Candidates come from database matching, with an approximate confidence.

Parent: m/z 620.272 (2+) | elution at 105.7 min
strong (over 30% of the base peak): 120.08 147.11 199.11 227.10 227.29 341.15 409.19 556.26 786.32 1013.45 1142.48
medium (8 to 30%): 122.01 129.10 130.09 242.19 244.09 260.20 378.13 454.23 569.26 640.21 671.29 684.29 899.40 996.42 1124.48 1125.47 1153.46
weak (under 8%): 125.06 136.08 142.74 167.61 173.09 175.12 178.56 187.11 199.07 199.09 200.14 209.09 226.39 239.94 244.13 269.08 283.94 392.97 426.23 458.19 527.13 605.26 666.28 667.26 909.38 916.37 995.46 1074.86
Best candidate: PENLDDFC[+45.9877]LK (very strong, 99%)
Modifications: methylthio (MMTS) blocking on C8 | Chemical formula: C53H82N12O18S2 | Calculated monoisotopic mass: 1238.5311 Da | Share of listed intensity explained: 81% | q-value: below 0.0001 | Observed mass: 1238.529 Da
Annotation:
mz,ion
199.11,a2
227.10,b2
1013.45,y8
1142.48,y9
147.11,y1
341.15,b3
556.26,y4
786.32,y6
120.08,F immonium
409.19,y3
130.09,y1-NH3
129.10,y1-H2O
671.29,y5
899.40,y7
260.20,y2
996.42,y8-NH3
1124.48,y9-H2O
684.29,b6
1125.47,y9-NH3
454.23,b4
569.26,b5
244.09,internal EN
378.13,internal DDF
242.19,y2-H2O
426.23,a4
458.19,internal NLDD
527.13,internal DDFC[+45.9877]
666.28,b6-H2O
667.26,b6-NH3
209.09,b2-H2O

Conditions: Material from Arabidopsis thaliana was analysed. Experimental condition: strain: Col-0; material: seedlings, 7-day-old; extract: streptavidin pull-down of biotinylated proteins, on-bead trypsin digest. Proteolysis was carried out with trypsin. Spectra from Orbitrap Exploris 480, fragmentation method HCD.